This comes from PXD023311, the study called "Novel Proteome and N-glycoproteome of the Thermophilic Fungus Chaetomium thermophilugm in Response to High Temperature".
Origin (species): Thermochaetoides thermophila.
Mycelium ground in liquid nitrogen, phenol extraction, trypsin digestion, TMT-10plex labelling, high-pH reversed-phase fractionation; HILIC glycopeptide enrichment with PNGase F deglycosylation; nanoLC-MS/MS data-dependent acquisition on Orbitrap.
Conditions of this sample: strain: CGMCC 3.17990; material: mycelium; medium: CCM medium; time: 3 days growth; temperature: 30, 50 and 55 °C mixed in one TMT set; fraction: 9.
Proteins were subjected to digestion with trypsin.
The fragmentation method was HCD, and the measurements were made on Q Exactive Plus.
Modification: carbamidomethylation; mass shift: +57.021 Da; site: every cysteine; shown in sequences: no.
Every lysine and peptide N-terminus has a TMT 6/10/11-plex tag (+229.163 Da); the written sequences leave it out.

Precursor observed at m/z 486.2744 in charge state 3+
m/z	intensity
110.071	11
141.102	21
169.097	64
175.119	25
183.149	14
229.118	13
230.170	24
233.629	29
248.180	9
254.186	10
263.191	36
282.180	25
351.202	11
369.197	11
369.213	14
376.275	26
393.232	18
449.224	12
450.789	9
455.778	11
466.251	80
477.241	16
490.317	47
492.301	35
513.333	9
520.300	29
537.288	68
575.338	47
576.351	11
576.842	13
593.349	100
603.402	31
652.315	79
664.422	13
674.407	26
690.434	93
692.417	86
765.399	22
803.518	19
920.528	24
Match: YVTVIDAPGHR - 99%
PTMs: only the fixed ones; Chemical formula: C63[13C]4H106N17[15N]O18; Share of listed intensity explained: 65%; Backbone bonds with an ion: 9 of 10; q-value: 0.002; Protein: Elongation factor 1-alpha (CTHT_0012210, G0S136); Protein positions: 87-97; Taxon: Chaetomium thermophilum; Precursor neutral mass: 1455.801 Da
Interpreted peaks: 110.071 = imm. H, 141.102 = internal AP-CO, 169.097 = internal AP, 175.119 = y1, 229.118 = internal ID, 230.170 = intact tag, 233.629 = y4++, 369.197 = y3, 393.232 = b1, 449.224 = y4-NH3, 466.251 = y4, 492.301 = b2, 537.288 = y5, 575.338 = b3-H2O, 593.349 = b3, 652.315 = y6, 664.422 = a4, 674.407 = b4-H2O, 692.417 = b4, 765.399 = y7, 920.528 = b6